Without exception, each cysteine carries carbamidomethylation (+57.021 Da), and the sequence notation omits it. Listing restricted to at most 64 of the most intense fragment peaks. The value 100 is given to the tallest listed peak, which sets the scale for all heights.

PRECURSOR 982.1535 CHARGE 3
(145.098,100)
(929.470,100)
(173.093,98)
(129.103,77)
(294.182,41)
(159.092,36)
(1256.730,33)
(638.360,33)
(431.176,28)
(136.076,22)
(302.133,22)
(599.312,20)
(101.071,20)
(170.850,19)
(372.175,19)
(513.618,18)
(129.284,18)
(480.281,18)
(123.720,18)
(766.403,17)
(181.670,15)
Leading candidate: TAEELENEDLKLWTETIYQSASVFK [0.90]
Formula: C132H202N30O46
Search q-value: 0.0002
Source protein: SEC14-like protein 1 (SEC14L1, Q92503)
Taxon: Homo sapiens
Measured neutral mass: 2943.439 Da
Identified fragments:
(145.098,100) a2
(929.470,100) y8
(173.093,98) b2
(129.103,77) y1-H2O
(294.182,41) y2
(159.092,36) imm. W
(1256.730,33) none
(638.360,33) y6
(431.176,28) b4
(136.076,22) imm. Y
(302.133,22) b3
(599.312,20) none
(101.071,20) imm. Q
(170.850,19) none
(372.175,19) int EEL
(513.618,18) none
(129.284,18) none
(480.281,18) y4
(123.720,18) none
(766.403,17) y7
(181.670,15) none

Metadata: The origin of the sample is Homo sapiens. Experimental condition: run type: fraction series; material: kidney cortex biopsy, pooled; fraction: gel slice 09. Digestion: trypsin. The instrument used was Q Exactive HF.